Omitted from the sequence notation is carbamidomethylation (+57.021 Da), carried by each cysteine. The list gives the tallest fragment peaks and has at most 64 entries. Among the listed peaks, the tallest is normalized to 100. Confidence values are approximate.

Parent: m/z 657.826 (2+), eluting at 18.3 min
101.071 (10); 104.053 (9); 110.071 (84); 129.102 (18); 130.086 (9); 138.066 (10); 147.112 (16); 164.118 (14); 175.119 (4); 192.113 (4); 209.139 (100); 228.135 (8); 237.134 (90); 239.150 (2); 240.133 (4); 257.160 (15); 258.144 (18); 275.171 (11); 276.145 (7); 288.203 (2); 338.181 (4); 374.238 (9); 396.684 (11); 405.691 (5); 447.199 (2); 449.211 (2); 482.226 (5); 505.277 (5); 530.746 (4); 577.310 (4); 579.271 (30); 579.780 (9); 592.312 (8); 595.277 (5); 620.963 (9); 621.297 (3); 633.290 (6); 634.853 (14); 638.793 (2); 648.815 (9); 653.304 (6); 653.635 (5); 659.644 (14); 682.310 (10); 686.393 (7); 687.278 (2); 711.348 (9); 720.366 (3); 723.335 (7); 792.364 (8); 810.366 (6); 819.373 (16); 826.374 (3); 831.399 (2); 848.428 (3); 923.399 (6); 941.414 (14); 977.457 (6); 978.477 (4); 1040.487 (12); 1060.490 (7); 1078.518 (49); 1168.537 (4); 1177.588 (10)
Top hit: HVTEQQSMVQK, 0.99
Mods: none
Formula: C54H91N17O19S
Theoretical neutral mass: 1313.6398 Da
Matched intensity: 71%
Bond coverage: 10 of 10
From protein: Histone-lysine N-methyltransferase 2C (KMT2C, Q8NEZ4)
Protein positions: 3236-3246
Order not fixed by the main ion series: none
Peak labels:
y1 147.11
y2 275.17
y3 374.24
y4 505.28
y5 592.31
y6 720.37
y7 848.43
y9 1078.52
y10 1177.59
b2 237.13
b3 338.18
b5 595.28
b6 723.34
b7 810.37
b7++ 405.69
b8 941.41
b9 1040.49
b10 1168.54
y1-H2O 129.10
y1-NH3 130.09
y2-H2O 257.16
y2-NH3 258.14
y7-NH3 831.40
b4-H2O 449.21
b7-H2O 792.36
b7-H2O++ 396.68
b8-H2O 923.40
a2 209.14
precursor-H2O++ 648.82
int(VQ) 228.14
imm(Q) 101.07
imm(M) 104.05
imm(H) 110.07

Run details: Biological source: Homo sapiens. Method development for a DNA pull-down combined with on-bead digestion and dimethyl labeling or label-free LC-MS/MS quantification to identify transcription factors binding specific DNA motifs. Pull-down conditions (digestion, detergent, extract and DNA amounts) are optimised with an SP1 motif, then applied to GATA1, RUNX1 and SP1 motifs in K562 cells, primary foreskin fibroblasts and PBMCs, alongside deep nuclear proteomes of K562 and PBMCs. Sample details: strain: K562; treatment: none (nuclear proteome); extract: nuclear extract, FASP digest; method: label-free, SAX fractionation; fraction: SAX pH 11. Digestion enzyme: trypsin. Note that fragmentation was by HCD.